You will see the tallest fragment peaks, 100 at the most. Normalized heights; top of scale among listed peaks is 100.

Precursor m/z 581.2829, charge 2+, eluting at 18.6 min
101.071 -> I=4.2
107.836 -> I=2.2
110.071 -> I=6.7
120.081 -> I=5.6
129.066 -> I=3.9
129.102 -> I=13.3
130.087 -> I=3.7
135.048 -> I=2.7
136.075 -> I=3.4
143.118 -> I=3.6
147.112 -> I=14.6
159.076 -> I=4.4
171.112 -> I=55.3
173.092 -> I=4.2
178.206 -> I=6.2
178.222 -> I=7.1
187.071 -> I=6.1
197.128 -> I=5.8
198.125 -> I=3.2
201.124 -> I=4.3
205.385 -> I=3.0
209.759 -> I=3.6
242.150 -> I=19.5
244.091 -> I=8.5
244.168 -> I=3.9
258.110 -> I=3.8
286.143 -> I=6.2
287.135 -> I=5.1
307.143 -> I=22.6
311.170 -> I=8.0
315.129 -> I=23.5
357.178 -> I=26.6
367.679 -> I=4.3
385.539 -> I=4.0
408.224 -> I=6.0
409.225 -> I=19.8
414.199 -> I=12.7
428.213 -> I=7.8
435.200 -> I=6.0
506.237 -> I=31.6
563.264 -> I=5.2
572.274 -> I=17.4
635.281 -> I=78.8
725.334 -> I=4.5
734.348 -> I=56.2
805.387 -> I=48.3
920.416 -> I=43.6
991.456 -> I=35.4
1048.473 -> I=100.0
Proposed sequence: IGADAVEAQC[Carbamidomethyl]K (prob. 99%)
PTMs: carbamidomethylation on C10
Calculated monoisotopic mass: 1160.5496 Da
Share of listed intensity explained: 84%
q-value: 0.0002
Measured neutral mass: 1160.551 Da
Specificity: one end was not made by the enzyme
Marked peaks: 147.112: y1 +K, 307.143: y2 +C[Carbamidomethyl], 435.200: y3 +Q, 506.237: y4 +A, 635.281: y5 +E, 734.348: y6 +V, 367.679: y6++, 805.387: y7 +A, 920.416: y8 +D, 991.456: y9 +A, 1048.473: y10 +G, 171.112: b2 +IG, 242.150: b3 +A, 357.178: b4 +D, 428.213: b5 +A, 129.102: y1-H2O, 130.087: y1-NH3, 143.118: a2, 572.274: p-H2O++, 129.066: int GA, 159.076: int AD-CO, 187.071: int AD, 244.091: int GAD, 258.110: int ADA, 286.143: int DAV, 315.129: int GADA, 101.071: Q immonium

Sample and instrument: Sample conditions: run type: standard; material: synthetic tryptic peptide pool. Which instrument and fragmentation? Orbitrap Fusion ETD and HCD. No biological sample was used; the peptides were synthesised.